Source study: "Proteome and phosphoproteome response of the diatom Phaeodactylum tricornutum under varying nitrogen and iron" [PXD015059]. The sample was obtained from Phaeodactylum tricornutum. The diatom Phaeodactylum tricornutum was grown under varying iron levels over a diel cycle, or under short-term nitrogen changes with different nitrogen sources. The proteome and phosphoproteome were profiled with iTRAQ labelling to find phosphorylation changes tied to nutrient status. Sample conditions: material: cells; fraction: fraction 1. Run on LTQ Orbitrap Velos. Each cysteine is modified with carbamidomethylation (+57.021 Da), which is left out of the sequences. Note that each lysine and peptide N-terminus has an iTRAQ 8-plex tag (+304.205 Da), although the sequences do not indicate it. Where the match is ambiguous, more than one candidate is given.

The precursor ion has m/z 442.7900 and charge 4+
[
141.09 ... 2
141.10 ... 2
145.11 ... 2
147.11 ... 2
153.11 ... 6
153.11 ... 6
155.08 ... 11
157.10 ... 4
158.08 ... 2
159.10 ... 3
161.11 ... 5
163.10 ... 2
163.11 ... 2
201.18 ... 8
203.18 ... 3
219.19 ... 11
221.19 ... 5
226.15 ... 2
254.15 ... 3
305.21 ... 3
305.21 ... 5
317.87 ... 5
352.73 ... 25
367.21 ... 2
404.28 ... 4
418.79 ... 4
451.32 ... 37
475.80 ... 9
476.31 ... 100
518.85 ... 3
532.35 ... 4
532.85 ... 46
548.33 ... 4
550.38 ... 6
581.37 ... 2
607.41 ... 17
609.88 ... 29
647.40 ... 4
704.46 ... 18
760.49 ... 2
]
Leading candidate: VKDLPGVK, probability 99%
PTMs: only the fixed ones
Calculated monoisotopic mass: 1767.1386 Da
Explained intensity: 76%
Neutral mass: 1767.131 Da
Stretches of unproven order: none
Identified fragments: {"476.31": "b3^2", "532.85": "b4^2", "451.32": "y1", "609.88": "b6^2", "352.73": "y4^2", "704.46": "y4", "607.41": "y3", "155.08": "internal PG", "550.38": "y2", "305.21": "tag ion", "548.33": "internal KD", "418.79": "b2^2", "404.28": "b1", "157.10": "internal GV", "254.15": "internal PGV", "581.37": "b5^2"}